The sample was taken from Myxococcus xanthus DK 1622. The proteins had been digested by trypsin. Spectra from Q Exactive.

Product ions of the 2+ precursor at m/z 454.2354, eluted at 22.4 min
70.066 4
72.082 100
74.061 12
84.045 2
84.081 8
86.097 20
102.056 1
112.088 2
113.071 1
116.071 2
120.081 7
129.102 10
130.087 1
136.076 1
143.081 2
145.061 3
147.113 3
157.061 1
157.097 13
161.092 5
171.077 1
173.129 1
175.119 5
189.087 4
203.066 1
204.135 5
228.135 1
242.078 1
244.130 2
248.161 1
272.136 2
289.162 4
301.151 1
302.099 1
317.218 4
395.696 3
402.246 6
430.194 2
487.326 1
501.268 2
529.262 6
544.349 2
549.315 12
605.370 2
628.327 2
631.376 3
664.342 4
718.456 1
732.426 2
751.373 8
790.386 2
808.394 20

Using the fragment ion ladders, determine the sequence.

A precursor at m/z 454.2354 with charge 2+ means a neutral mass of 906.456 Da.

The y ions, taken from the C-terminus, build up from water plus a proton (19.018):
y1 175.119: +156.101 = R
y2 289.162: +114.043 = N
y3 402.246: +113.084 = L/I
y4 549.315: +147.069 = F
y5 664.342: +115.027 = D
y6 751.373: +87.031 = S
y7 808.394: +57.021 = G
Difference between MH+ and the last y ion: 99.07 = V

Stepping through the b ions from the N-terminus, beginning from a proton (1.007):
b? 157.097: +156.090 = maybe R, or G + V; order not shown
b? 244.130: +87.033 = S

For the matched peptide, VGSDFLNR, the calculated mass is 906.456 Da. The steps do not tell L from I, so the letters chosen there are not shown by the ladders.

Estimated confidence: 99%
Ion assignments:
- y(1), 175.119
- y(2), 289.162
- y(3), 402.246
- y(4), 549.315
- y(5), 664.342
- y(6), 751.373
- y(7), 808.394
- b(2), 157.097
- b(3), 244.130
- y(2)-17, 272.136
- y(7)-18, 790.386
- y(7)-18^2, 395.696
- a(2), 129.102
- internal GS, 145.061
- internal SD, 203.066
- internal LN, 228.135
- immonium V, 72.082
- immonium L/I, 86.097
- immonium R-17, 112.088
- immonium F, 120.081
Looks chimeric with: KGDEVVTSGGILGK (3+, m/z 453.92): y(1) 147.113, y(2) 204.135, b(3) 301.151, y(3) 317.218, b(4) 430.194, y(5) 487.326, b(5) 529.262, y(6) 544.349, b(6) 628.327, y(7) 631.376, y(8) 732.426